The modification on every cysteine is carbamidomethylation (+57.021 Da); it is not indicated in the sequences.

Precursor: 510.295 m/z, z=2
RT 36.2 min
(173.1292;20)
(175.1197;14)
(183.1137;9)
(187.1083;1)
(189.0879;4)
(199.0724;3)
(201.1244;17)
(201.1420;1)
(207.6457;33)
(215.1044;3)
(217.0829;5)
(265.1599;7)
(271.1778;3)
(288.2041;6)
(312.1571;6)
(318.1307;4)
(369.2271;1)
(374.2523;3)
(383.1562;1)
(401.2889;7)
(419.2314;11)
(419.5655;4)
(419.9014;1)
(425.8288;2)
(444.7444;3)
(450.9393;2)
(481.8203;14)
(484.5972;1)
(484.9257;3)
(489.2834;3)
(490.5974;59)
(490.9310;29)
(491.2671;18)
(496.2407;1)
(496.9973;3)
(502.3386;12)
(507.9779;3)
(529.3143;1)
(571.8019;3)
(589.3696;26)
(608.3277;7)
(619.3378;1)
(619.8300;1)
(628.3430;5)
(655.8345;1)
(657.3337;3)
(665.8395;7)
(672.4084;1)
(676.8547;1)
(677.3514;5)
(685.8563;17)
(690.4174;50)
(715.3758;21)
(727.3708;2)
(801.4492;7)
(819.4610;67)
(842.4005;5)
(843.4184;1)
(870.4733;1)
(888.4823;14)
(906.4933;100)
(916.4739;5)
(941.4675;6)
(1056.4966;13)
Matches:
#1 ISETSTIIR | 99%
Modifications: none | Chemical formula: C43H78N12O16 | Intensity explained: 55% | Cleavages seen: 8 of 8 | From protein: Platelet-derived growth factor D (PDGFD, Q9GZP0) | Residues: 119-127 | Organism: Homo sapiens | Precursor neutral mass: 1018.575 Da
Fragment matches:
m/z 173.1292: a2
m/z 175.1197: y1
m/z 183.1137: b2-18
m/z 189.0879: internal TS
m/z 199.0724: internal SE-18
m/z 201.1244: b2
m/z 217.0829: internal SE
m/z 271.1778: y2-17
m/z 288.2041: y2
m/z 312.1571: b3-18
m/z 318.1307: internal SET
m/z 401.2889: y3
m/z 444.7444: y8-18^2
m/z 502.3386: y4
m/z 589.3696: y5
m/z 672.4084: y6-18
m/z 690.4174: y6
m/z 801.4492: y7-18
m/z 819.4610: y7
m/z 888.4823: y8-18
m/z 906.4933: y8

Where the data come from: The biological source of the sample is Homo sapiens. Fragmentation was done with HCD.